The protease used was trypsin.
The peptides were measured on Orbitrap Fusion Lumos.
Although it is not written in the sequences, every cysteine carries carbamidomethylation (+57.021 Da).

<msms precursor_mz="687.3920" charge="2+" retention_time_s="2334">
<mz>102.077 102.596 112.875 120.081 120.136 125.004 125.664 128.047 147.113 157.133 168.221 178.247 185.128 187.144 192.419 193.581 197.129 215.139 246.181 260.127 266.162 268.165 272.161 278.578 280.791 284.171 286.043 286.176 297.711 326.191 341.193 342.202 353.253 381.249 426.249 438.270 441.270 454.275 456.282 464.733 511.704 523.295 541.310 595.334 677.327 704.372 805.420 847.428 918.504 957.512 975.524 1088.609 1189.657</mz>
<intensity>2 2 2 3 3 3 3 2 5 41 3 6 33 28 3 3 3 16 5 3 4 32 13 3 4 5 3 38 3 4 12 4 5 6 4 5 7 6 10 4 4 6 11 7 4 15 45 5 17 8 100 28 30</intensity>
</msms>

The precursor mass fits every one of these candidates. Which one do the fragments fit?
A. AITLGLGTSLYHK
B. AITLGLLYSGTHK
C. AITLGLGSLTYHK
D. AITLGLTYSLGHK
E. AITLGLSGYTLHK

The answer is D. Totals of matched b and y ions: 11 for A, 11 for B, 11 for C, 15 for D and 11 for E.

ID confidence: 0.99
Annotation:
ion	m/z
y1	147.11
y2	284.17
y3	341.19
y4	454.28
y5	541.31
y6	704.37
y7	805.42
y8	918.50
y9	975.52
y10	1088.61
y11	1189.66
y11++	595.33
b2	185.13
b3	286.18
b5	456.28
y2-H2O	266.16
y5-H2O	523.30
y9-H2O	957.51
b3-H2O	268.17
b4-H2O	381.25
b5-H2O	438.27
a2	157.13
int(IT-CO)	187.14
int(IT-H2O)	197.13
int(IT)	215.14
int(TLG)	272.16